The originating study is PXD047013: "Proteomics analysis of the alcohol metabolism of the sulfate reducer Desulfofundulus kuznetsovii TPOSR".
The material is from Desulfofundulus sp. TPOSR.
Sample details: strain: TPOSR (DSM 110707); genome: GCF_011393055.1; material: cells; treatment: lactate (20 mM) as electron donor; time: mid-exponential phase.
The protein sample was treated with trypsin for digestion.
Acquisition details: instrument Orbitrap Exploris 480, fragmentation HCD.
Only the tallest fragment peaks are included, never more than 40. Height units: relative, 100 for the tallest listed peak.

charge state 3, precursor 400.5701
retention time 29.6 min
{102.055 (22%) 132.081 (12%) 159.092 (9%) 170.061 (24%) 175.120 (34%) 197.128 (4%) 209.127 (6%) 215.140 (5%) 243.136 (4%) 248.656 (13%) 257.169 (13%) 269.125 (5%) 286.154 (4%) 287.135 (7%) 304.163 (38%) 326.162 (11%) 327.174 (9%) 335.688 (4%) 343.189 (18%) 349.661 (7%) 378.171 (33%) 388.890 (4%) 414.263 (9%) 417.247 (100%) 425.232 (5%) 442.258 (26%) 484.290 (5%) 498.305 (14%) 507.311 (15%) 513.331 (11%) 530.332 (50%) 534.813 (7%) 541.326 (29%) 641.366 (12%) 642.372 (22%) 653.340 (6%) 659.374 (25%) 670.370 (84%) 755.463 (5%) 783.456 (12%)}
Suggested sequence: WRVVEILER
Assignment confidence: 99%
Chemical formula: C55H90N16O14; Monoisotopic mass: 1198.6822 Da; Share of listed intensity explained: 83%; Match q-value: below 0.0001; Order not shown by the fragments: none
Peak labels:
102.055,immonium E
159.092,immonium W
175.120,y1
209.127,y3++
215.140,int(EI-CO)
243.136,int(EI)
286.154,y2-H2O
287.135,y2-NH3
304.163,y2
326.162,b2-NH3
327.174,b5-NH3++
335.688,b5++
343.189,b2
414.263,a3
417.247,y3
425.232,b3-NH3
442.258,b3
484.290,int(RVVE)
498.305,y8-H2O++
507.311,y8++
513.331,a4
530.332,y4
541.326,b4
641.366,y5-H2O
642.372,a5
653.340,b5-NH3
659.374,y5
670.370,b5
755.463,a6
783.456,b6